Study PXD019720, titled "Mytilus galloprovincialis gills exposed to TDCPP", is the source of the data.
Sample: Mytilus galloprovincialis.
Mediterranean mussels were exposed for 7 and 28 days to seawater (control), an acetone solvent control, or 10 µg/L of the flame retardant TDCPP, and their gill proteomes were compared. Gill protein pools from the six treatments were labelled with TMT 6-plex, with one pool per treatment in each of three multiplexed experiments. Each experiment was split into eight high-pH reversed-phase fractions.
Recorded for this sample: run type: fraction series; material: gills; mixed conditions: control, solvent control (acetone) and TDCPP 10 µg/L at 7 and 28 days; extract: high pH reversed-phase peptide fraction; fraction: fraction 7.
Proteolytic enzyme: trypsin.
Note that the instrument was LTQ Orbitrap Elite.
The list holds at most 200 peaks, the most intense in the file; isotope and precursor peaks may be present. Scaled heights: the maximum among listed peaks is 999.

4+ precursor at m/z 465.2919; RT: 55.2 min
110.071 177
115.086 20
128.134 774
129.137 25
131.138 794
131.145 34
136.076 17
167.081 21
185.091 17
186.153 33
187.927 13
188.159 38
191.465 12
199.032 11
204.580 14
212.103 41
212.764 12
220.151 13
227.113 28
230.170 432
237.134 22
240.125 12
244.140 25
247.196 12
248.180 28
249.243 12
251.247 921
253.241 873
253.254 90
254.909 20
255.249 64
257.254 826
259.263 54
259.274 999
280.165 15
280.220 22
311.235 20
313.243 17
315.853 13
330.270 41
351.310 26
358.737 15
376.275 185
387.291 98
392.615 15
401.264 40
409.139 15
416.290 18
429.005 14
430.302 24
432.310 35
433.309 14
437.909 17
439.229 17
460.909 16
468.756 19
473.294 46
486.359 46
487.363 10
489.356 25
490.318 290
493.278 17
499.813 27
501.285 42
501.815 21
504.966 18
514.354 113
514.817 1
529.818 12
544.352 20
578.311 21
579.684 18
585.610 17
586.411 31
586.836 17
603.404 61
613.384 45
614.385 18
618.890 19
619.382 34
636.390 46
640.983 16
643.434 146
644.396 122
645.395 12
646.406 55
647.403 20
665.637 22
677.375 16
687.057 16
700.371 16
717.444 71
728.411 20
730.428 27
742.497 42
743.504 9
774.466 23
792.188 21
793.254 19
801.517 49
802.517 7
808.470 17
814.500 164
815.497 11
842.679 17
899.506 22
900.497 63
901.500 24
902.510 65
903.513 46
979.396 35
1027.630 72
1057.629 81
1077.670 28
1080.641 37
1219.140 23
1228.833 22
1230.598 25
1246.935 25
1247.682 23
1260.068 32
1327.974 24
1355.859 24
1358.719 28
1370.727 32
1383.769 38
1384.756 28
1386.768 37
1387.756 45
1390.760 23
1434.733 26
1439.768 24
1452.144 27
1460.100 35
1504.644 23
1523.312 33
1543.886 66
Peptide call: (tmt)-K(tmt)VDSRPNINK(tmt)
How sure: probable, 90%
Modified residues: a TMT 6/10/11-plex tag on the N-terminus, a TMT 6/10/11-plex tag on K1 and a TMT 6/10/11-plex tag on K10
Molecular formula: C73[13C]12H147N20[15N]3O22
Theoretical neutral mass: 1857.1405 Da
Mass error: -1.1 ppm
Intensity explained: 31%
Bond coverage: 7 of 9
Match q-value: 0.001
From protein: FERM domain-containing protein (MGAL_10B020586, A0A8B6CA82)
Protein positions: 373-382
Neutral mass: 1857.138 Da
Peak annotations:
128.134	tag reporter
129.137	tag reporter
131.138	tag reporter
131.145	tag reporter
230.170	whole tag
376.275	y1
401.264	b3^2
473.294	y2-17
490.318	y2
586.836	y8^2
603.404	y3
717.444	y4
801.517	b3
802.517	b3+i
814.500	y5
815.497	y5+i
1027.630	b5-17
1057.629	y7